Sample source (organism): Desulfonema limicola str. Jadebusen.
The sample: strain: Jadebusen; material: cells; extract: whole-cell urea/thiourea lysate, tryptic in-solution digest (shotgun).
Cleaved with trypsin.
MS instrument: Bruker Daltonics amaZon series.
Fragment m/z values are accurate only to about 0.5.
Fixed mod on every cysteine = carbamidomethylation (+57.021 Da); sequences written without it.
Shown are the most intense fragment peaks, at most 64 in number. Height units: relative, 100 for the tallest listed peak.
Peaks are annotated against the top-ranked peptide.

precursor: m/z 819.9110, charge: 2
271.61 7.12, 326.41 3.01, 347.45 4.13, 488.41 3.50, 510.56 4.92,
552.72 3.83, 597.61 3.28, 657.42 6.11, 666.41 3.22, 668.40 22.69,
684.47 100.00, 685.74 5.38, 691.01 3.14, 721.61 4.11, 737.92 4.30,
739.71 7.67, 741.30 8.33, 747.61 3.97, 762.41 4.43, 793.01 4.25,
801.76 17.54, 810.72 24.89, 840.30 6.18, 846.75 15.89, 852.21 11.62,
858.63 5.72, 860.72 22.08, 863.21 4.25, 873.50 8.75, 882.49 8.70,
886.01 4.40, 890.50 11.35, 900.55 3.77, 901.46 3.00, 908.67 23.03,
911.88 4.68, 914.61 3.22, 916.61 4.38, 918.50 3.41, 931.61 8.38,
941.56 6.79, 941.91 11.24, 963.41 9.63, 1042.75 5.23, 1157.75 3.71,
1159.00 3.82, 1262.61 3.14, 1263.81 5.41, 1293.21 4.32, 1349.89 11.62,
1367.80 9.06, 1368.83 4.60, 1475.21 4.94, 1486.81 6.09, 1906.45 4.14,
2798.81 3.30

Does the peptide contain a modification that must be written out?
Negative.

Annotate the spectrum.
347.45 [y3+] | 510.56 [y4+] | 597.61 [b6+] | 668.40 [y6+] | 684.47 [y13++] | 721.61 [y7-H2O+] | 739.71 [y7+] | 741.30 [y14++] | 810.72 [precursor-H2O++] | 882.49 [b9-H2O+] | 900.55 [b9+] | 941.56 [y9+] | 1042.75 [y10+] | 1157.75 [y11+] | 1349.89 [y13-H2O+] | 1367.80 [y13+] | 1368.83 [y13+ isotope]

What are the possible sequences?
TGLPIDTTTAGTYTVK
Match confidence: 99%

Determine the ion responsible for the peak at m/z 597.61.
m/z 597.61 is labelled b6+, which refers to the first 6 residues (TGLPID), charge 1+.